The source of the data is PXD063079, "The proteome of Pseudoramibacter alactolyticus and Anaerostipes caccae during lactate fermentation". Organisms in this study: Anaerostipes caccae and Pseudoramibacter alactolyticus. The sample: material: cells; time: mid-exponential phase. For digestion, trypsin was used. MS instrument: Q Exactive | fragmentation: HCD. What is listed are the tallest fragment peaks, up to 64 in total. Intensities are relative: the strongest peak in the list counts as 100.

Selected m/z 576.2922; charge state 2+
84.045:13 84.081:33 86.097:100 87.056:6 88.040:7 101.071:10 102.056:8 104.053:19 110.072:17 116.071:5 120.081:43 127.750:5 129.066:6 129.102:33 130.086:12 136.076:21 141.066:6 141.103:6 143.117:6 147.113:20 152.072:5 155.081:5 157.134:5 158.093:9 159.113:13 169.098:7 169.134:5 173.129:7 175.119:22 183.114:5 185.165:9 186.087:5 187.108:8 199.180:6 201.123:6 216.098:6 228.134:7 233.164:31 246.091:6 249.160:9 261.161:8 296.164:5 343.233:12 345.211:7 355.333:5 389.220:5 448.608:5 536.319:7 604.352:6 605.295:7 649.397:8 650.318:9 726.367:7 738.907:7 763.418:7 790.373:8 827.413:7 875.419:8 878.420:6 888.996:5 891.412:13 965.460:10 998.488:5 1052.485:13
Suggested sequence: VSSDLNFVDR
Confidence: very likely
Competing matches: n/a
PTMs: none; Chemical formula: C49H78N14O18; Monoisotopic mass: 1150.5619 Da; Precursor error: +6.9 ppm; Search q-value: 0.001; Source protein: Isoleucine--tRNA ligase (ileS, B0MI19); Residues: 5-14; Taxon: Anaerostipes caccae; Order not shown by the fragments: N6-F7, V8-D9
Peak identities: {"175.12": "y1", "389.22": "y3", "650.32": "y5", "763.42": "y6", "878.42": "y7", "965.46": "y8", "1052.49": "y9", "187.11": "b2", "158.09": "y1-NH3", "169.10": "b2-H2O", "159.11": "a2", "86.10": "imm L/I", "87.06": "imm N", "88.04": "imm D", "120.08": "imm F"}